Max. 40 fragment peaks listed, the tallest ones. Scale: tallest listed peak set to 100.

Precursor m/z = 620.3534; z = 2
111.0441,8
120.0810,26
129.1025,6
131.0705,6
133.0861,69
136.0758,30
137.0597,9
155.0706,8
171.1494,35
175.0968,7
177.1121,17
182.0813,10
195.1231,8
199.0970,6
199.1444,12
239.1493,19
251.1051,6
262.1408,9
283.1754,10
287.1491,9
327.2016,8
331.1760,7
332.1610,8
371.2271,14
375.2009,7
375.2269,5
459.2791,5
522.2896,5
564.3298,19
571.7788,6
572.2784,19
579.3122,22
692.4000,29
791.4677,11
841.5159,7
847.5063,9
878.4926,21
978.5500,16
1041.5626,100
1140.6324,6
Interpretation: VVYSVIGFIDK
Confidence in the match: 99%
Other possibilities: none close
Modifications: none
Theoretical neutral mass: 1238.6911 Da
Error: +0.9 ppm
From protein: Unconventional myosin-Id (MYO1D, O94832)
Organism: Homo sapiens
Neutral mass: 1238.692 Da
Order not shown by the fragments: D10-K11
Peak assignments:
120.0810,immonium F
129.1025,y1-H2O
136.0758,immonium Y
171.1494,a2
199.1444,b2
251.1051,internal-YS
262.1408,y2
375.2269,y3
522.2896,y4
579.3122,y5
692.4000,y6
791.4677,y7
878.4926,y8
1041.5626,y9
1140.6324,y10

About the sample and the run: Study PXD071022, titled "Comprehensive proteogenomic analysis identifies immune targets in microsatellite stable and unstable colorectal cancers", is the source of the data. The material is from Homo sapiens. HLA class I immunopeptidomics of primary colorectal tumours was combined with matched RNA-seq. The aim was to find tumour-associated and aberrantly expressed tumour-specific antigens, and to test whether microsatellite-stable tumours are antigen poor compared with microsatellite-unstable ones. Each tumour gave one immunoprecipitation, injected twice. Recorded for this sample: material: primary tumor tissue (colon); clinical group: colorectal adenocarcinoma; extract: HLA class I peptides (W6/32 immunoprecipitation). The peptides were measured without protease digestion. These spectra were measured on Orbitrap Ascend.